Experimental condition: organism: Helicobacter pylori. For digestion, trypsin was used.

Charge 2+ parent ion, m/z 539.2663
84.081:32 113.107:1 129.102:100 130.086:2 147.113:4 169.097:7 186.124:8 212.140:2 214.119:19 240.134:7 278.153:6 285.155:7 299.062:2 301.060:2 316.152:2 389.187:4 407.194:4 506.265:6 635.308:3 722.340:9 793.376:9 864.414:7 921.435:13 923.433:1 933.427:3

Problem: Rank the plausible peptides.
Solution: [Carbamidomethyl]-VGAASEVEMK
Confidence in the match: highly likely
Could also be: none

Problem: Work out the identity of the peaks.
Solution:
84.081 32 Imm-K-17
113.107 1 ?
129.102 100 a1
130.086 2 y1-17
147.113 4 y1
169.097 7 ?
186.124 8 a2
212.140 2 ?
214.119 19 b2
240.134 7 ?
278.153 6 y2
285.155 7 b3
299.062 2 ?
301.060 2 ?
316.152 2 internal SEV
389.187 4 y3-18
407.194 4 y3
506.265 6 y4
635.308 3 y5
722.340 9 y6
793.376 9 y7
864.414 7 y8
921.435 13 y9
923.433 1 ?
933.427 3 ?

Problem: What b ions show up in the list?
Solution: b2 and b3.

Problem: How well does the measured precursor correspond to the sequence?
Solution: We calculate m/z 539.2659, so the error is +0.8 ppm.

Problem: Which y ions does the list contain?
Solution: y1, y2, y3, y4, y5, y6, y7, y8 and y9.